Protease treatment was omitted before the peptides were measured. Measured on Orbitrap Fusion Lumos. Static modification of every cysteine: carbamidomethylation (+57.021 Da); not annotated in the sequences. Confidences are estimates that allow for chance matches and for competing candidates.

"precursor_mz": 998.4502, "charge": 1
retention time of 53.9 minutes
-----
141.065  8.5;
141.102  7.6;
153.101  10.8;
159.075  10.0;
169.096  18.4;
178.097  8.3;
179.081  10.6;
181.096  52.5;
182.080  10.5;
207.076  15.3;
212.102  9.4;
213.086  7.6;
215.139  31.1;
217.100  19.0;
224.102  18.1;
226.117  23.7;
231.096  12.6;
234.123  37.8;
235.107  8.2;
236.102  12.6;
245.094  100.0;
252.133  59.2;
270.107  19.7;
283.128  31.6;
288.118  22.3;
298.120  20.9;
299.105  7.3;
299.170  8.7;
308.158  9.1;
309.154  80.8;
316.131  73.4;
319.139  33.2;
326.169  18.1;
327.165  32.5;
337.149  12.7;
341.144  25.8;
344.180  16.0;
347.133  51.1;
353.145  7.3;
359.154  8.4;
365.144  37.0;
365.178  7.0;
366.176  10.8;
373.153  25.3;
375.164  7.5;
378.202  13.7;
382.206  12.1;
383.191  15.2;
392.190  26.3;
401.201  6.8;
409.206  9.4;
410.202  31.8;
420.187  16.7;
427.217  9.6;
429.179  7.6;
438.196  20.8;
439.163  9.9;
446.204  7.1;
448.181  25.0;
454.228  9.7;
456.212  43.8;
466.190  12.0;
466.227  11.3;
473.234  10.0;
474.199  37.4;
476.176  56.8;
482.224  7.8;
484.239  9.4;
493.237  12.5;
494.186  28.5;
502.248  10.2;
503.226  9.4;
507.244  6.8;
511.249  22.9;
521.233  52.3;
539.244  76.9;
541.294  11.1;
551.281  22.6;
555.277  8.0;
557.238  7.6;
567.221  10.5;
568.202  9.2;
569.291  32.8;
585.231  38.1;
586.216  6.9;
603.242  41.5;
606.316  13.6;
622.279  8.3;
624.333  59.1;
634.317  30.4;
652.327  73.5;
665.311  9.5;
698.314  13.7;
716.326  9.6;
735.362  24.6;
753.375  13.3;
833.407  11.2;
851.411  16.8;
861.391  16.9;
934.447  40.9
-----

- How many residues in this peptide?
  Length: 9 residues.

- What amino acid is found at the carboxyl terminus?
  It is tyrosine (Y).

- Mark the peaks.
  182.080  y1 +Y
283.128  y2 +T
851.411  y8
245.094  b2 +M(+15.99)P
316.131  b3 +A
373.153  b4 +G
474.199  b5 +T
603.242  b6 +E
716.326  b7 +L
378.202  y3-H2O
507.244  y4-H2O
665.311  y6-H2O
833.407  y8-H2O
181.096  b2-CH4SO
252.133  b3-CH4SO
309.154  b4-CH4SO
410.202  b5-CH4SO
539.244  b6-CH4SO
585.231  b6-H2O
652.327  b7-CH4SO
698.314  b7-H2O
753.375  b8-CH4SO
217.100  a2
446.204  a5
934.447  precursor-CH4SO
226.117  internal PAG
270.107  internal GTE-H2O
288.118  internal GTE
326.169  internal TEL-H2O
327.165  internal PAGT
344.180  internal TEL
359.154  internal AGTE
401.201  internal GTEL
569.291  internal PAGTEL

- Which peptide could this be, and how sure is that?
  M(+15.99)PAGTELTY [very strong]

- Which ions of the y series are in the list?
  y1, y2 and y8.

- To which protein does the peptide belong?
  Histone-lysine N-methyltransferase ASH1L (ASH1L, Q9NR48, Homo sapiens), residues 2250 to 2258.

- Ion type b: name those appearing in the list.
  b2, b3, b4, b5, b6 and b7.

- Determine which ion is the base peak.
  m/z 245.094 = b2; the first 2 residues (MP), charge 1+.